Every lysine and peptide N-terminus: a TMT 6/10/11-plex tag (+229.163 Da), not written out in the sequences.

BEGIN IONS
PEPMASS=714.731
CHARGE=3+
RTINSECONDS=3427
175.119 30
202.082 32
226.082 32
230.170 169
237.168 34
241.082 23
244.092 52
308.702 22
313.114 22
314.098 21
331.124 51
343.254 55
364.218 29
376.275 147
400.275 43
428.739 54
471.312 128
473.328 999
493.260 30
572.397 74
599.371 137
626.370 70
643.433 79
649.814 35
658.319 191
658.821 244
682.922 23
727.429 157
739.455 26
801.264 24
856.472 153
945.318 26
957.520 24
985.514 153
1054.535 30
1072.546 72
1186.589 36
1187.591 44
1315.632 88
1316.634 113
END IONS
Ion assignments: y1+ +K (376.275), y2+ +P (473.328), y2++ (237.168), y3+ +V (572.397), y4+ +A (643.433), b1+ +L (343.254), b2+ +Q (471.312), b3+ +Q (599.371), b4+ +Q (727.429), b5+ +E (856.472), b6+ +E (985.514), b7+ +S (1072.546), b8+ +N (1186.589), b9+ +E (1315.632), b7-H2O+ (1054.535), a6+ (957.520), internal SN (202.082), internal NE-H2O (226.082), internal NE (244.092), internal ESN-H2O (313.114), internal ESN (331.124), whole tag (230.170), b8+ 13C (1187.591), b9+ 13C (1316.634)
Interpretation: LQQQEESNEIAAVPK
P(correct): 99%
Mods: only the fixed ones
Chemical formula: C87[13C]8H158N22[15N]2O31
Calculated monoisotopic mass: 2141.1734 Da
Backbone bonds with an ion: 13 of 14

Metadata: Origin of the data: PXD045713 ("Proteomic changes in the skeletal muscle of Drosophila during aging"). Taxon: Drosophila melanogaster. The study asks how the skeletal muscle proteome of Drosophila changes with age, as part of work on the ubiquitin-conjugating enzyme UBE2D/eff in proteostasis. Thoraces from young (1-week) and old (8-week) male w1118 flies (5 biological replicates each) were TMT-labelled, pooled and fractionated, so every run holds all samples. Sample details: run type: fraction series; strain: w1118; material: thorax (skeletal muscle), male; mixed conditions: age 1 week and 8 weeks; fraction: 10. The sample was digested using trypsin. The mass spectrometer used was Orbitrap Fusion, with HCD as the fragmentation method.